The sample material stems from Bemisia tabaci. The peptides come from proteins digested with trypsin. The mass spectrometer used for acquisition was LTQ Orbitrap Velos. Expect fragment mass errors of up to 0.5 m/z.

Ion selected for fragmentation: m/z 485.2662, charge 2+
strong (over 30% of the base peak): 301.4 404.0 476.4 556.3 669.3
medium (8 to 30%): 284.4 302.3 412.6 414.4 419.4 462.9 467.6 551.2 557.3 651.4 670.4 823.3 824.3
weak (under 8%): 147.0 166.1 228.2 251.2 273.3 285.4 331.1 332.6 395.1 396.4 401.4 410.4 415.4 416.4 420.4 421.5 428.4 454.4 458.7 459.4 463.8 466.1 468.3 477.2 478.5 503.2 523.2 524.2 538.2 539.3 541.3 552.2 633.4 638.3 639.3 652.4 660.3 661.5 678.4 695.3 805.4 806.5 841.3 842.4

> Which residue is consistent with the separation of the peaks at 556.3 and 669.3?
Gap 113.0: leucine or isoleucine (L/I), residue mass 113.1.

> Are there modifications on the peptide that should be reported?
No, none.

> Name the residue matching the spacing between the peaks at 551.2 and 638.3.
A gap of 87.1 fits serine (S), residue mass 87.0.

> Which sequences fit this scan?
- YHIHSGKK (very strong)

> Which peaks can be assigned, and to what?
y1 = 147.0 | y7++ = 404.0 | parent-H2O++ = 476.4 | a4 = 523.2 | y5-H2O = 538.2 | b4 = 551.2 | b4 isotope = 552.2 | y5 = 556.3 | y5 isotope = 557.3 | b5 = 638.3 | b5 isotope = 639.3 | y6-H2O = 651.4 | y6 = 669.3 | y6 isotope = 670.4 | b6 = 695.3 | y7 = 806.5 | b7 = 823.3 | b7 isotope = 824.3

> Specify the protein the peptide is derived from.
NADH dehydrogenase [ubiquinone] 1 beta subcomplex subunit 5, mitochondrial (BEMITA_LOCUS1847, A0A9P0A2X4), residues 169 to 176.

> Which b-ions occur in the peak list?
b4, b5, b6 and b7.

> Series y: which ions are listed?
y1, y5, y6 and y7.

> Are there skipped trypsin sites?
1, namely after K7.